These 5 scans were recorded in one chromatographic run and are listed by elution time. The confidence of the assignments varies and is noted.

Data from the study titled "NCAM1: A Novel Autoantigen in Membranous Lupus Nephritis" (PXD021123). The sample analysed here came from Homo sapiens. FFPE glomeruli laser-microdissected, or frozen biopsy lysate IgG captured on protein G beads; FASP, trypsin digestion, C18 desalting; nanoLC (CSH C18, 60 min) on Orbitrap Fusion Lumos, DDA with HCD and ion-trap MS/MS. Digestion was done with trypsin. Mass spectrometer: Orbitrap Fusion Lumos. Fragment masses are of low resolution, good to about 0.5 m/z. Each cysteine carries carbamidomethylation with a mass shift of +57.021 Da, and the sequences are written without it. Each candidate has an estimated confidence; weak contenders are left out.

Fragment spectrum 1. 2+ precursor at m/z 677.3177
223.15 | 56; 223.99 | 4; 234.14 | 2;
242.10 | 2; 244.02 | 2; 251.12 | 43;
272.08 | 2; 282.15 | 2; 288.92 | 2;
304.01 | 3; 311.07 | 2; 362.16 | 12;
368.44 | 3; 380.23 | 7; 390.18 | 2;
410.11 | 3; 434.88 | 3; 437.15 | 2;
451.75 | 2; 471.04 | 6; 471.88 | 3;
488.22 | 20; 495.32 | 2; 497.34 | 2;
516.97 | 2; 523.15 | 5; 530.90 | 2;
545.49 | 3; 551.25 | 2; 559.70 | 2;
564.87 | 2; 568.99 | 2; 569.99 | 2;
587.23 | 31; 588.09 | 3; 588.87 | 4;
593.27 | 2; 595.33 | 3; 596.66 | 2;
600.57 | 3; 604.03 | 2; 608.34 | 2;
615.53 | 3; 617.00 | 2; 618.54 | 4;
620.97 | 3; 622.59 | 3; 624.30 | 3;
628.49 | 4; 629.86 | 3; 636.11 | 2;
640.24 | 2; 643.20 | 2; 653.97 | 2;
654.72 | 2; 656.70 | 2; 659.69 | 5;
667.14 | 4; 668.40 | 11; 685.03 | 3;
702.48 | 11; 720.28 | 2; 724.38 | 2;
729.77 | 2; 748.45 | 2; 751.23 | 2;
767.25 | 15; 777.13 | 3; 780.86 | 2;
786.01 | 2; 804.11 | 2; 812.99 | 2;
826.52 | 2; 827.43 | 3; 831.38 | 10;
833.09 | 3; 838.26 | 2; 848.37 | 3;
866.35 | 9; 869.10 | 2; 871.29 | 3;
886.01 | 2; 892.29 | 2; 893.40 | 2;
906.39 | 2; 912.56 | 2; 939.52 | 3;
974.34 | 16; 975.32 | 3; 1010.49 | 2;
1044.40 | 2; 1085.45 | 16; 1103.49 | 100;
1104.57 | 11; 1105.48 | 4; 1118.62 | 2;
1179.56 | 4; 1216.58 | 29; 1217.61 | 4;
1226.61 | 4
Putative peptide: not identified
Precursor neutral mass: 1352.621 Da

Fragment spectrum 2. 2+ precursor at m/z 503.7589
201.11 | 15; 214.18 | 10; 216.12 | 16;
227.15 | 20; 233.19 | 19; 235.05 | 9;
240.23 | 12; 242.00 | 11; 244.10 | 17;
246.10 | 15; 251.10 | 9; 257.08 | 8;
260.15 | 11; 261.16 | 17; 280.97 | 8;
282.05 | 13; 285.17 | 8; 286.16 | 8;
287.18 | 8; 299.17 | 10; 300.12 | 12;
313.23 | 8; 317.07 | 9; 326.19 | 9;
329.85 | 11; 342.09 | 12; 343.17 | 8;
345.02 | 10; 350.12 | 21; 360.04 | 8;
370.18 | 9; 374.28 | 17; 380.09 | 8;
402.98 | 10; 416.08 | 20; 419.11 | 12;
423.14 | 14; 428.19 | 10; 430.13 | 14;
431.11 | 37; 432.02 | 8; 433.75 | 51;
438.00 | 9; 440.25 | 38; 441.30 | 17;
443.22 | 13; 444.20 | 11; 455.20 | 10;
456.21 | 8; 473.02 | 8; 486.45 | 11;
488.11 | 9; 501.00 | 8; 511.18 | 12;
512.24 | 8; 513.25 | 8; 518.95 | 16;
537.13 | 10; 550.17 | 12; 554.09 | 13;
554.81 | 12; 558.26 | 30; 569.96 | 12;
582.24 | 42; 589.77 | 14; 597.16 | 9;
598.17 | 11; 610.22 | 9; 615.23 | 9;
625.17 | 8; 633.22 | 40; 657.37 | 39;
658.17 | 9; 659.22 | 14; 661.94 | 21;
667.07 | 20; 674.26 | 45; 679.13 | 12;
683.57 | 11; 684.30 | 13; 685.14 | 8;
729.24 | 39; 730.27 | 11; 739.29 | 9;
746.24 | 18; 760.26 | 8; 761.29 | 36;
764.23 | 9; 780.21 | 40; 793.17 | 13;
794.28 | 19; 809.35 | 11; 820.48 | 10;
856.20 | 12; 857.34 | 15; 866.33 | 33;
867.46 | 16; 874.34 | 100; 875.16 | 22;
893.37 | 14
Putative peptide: MGGKQSTAAR
P(correct): 90%
Other possibilities: none in contention
Elemental formula: C39H71N15O14S | Error: +0.7 ppm | Matched intensity: 9% | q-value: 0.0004 | Organism: Homo sapiens | Precursor neutral mass: 1005.503 Da
Peak assignments:
mz,ion
633.22,y(6)+
761.29,y(7)+
857.34,y(9)-H2O+
246.10,y(2)+ or b(3)+
300.12,y(3)-NH3+
488.11,y(5)-NH3+
615.23,y(6)-H2O+
317.07,y(3)+

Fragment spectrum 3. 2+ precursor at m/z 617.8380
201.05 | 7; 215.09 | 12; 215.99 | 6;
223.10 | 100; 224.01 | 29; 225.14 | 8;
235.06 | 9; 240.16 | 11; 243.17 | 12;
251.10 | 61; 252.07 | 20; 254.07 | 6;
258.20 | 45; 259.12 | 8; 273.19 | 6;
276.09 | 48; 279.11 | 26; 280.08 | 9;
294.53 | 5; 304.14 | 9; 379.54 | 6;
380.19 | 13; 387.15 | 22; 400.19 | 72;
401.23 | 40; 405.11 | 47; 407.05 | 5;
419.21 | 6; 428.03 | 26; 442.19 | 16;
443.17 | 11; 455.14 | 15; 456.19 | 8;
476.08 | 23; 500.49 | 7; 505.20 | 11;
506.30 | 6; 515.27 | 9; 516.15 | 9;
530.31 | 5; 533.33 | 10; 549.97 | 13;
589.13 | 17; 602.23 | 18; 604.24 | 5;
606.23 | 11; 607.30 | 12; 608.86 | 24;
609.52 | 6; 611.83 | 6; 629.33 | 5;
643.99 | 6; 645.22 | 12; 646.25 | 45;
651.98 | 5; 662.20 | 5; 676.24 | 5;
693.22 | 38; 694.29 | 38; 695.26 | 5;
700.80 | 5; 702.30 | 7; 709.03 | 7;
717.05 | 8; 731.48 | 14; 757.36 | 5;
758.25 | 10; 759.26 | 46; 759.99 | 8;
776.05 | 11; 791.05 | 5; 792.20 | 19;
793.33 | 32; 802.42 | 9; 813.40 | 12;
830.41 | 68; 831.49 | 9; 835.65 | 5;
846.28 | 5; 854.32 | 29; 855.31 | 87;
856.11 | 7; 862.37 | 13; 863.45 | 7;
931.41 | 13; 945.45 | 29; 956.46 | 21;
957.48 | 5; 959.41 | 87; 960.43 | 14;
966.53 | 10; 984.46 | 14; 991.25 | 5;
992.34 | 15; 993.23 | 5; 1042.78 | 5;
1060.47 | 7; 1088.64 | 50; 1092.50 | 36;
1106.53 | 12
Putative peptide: QFEKIAEELK
P(correct): 99%
Other possibilities: none in contention
Elemental formula: C56H91N13O18 | Error: +0.8 ppm | Matched intensity: 28% | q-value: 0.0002 | Organism: Homo sapiens | Precursor neutral mass: 1233.661 Da
Peak assignments:
mz,ion
959.41,y(8)+
830.41,y(7)+
1088.64,b(9)+
276.09,b(2)+
405.11,b(3)+
646.25,b(5)+
608.86,parent-H2O++
387.15,b(3)-H2O+
589.13,y(5)+
960.43,y(8)+ isotope
1106.53,y(9)+
813.40,y(7)-NH3+
505.20,a(4)+
533.33,b(4)+
516.15,b(4)-NH3+
515.27,b(4)-H2O+
831.49,y(7)+ isotope
702.30,y(6)+
1060.47,a(9)+
629.33,b(5)-NH3+
846.28,b(7)+

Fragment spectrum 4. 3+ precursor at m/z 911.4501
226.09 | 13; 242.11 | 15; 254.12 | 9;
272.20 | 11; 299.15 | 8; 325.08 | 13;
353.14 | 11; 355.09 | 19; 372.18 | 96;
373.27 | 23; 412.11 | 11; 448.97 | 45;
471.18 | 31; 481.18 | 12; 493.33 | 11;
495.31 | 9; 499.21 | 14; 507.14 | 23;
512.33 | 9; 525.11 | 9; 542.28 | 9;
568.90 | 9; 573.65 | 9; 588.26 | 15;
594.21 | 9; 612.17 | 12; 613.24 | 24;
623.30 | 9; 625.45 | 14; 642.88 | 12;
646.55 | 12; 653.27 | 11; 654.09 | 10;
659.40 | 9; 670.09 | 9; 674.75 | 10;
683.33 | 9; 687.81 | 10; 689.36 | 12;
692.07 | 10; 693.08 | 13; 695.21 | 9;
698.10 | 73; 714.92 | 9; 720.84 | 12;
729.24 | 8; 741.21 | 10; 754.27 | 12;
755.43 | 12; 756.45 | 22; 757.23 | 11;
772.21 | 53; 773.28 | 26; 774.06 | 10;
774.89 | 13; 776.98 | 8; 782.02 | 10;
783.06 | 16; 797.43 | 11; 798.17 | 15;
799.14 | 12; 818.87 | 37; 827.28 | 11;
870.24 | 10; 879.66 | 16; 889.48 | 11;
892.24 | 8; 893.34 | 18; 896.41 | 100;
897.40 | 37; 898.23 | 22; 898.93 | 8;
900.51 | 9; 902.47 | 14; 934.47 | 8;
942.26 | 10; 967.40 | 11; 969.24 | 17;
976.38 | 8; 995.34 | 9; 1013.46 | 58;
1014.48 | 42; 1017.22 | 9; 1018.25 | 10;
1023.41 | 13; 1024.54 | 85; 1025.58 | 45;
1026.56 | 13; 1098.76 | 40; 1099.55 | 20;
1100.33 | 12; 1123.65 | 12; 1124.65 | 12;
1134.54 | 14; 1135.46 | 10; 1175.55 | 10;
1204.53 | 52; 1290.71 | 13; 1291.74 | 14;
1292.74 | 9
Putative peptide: APRGDVTAEEAAGASPAKANGQENGHVK
P(correct): 90%
Other possibilities: none in contention
Elemental formula: C112H182N38O42 | Error: +0.4 ppm | Matched intensity: 7% | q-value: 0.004 | Organism: Homo sapiens | Precursor neutral mass: 2731.328 Da
Peak assignments:
mz,ion
1204.53,y(25)++
818.87,y(17)++
783.06,y(16)++
325.08,b(3)+
1175.55,b(25)++
683.33,y(6)+

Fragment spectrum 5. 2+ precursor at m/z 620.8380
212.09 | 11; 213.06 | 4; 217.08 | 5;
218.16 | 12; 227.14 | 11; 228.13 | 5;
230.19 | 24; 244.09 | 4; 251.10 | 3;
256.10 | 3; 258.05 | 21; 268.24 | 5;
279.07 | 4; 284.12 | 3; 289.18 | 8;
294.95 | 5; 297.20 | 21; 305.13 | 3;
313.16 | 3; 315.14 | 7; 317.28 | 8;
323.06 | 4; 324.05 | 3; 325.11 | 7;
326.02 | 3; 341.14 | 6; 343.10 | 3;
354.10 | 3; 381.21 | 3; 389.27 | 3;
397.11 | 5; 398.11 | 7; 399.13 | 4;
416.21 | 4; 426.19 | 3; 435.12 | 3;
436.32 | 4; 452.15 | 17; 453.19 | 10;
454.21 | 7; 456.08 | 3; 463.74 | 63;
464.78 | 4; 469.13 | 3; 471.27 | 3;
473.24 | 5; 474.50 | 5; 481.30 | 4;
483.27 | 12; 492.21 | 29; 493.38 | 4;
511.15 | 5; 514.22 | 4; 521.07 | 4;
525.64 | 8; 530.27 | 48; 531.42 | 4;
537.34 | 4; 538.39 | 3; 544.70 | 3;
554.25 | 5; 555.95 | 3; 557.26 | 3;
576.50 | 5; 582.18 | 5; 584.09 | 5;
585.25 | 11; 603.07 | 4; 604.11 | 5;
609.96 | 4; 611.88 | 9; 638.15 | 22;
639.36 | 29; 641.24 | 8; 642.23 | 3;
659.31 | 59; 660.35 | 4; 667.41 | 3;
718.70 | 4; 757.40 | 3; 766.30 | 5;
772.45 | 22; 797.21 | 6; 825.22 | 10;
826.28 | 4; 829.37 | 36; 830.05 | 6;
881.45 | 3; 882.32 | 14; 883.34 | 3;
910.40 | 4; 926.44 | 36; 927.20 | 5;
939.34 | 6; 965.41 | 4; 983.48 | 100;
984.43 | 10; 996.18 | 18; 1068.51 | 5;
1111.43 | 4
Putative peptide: EAGGLPLELWR
P(correct): 75%
Other possibilities: EAGGPLLELWR 10%
Precursor neutral mass: 1239.661 Da
Peak assignments (top candidate):
mz,ion
983.48,y(8)+
463.74,y(7)++
926.44,y(7)+
492.21,y(8)++
230.19,a(3)+
638.15,b(7)+
297.20,b(4)-H2O+
258.05,b(3)+
483.27,y(8)-H2O++
585.25,y(4)-H2O+
984.43,y(8)+ isotope
611.88,parent-H2O++
315.14,b(4)+
343.10,y(2)-H2O+